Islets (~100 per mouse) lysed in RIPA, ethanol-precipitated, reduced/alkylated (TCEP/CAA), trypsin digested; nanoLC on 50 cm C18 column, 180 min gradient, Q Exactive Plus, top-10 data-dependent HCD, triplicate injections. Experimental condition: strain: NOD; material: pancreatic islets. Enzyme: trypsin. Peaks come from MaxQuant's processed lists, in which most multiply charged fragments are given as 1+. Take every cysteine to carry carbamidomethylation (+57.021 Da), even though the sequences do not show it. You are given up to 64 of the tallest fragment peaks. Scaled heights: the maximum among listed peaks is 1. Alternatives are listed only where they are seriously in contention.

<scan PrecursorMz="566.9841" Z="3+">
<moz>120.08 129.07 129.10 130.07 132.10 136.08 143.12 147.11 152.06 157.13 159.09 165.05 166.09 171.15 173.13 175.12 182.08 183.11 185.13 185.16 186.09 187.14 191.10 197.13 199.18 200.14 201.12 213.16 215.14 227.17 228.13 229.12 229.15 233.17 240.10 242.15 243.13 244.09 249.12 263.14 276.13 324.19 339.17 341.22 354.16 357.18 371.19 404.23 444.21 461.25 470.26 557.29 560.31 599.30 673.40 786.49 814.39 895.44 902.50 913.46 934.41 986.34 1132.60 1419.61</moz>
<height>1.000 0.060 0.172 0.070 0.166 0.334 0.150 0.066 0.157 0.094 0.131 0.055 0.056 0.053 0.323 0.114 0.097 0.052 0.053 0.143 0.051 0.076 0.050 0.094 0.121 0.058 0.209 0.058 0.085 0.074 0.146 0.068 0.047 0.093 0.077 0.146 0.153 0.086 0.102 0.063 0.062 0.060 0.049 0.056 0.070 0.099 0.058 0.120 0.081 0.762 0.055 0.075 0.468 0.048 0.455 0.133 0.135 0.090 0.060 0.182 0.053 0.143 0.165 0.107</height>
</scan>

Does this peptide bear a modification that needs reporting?
The answer is no.

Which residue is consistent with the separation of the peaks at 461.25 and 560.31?
With a residue mass of 99.07, valine (V) matches the gap of 99.06.

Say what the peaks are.
175.12 [y1 +R], 404.23 [y4 +GAT], 461.25 [y5 +G], 560.31 [y6 +V], 673.40 [y7 +L], 786.49 [y8 +I], 201.12 [b2 +SL], 444.21 [b4 +DQ], 557.29 [b5 +I], 814.39 [b7 +EQ], 913.46 [b8 +V], 183.11 [b2-H2O], 895.44 [b8-H2O], 173.13 [a2], 186.09 [GGA internal], 341.22 [QVI internal], 357.18 [LDQ internal], 371.19 [QIE internal], 470.26 [LDQI internal]

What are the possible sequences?
SLDQIEQVILVGGATR
Est. probability: 0.99

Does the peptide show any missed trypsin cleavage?
None.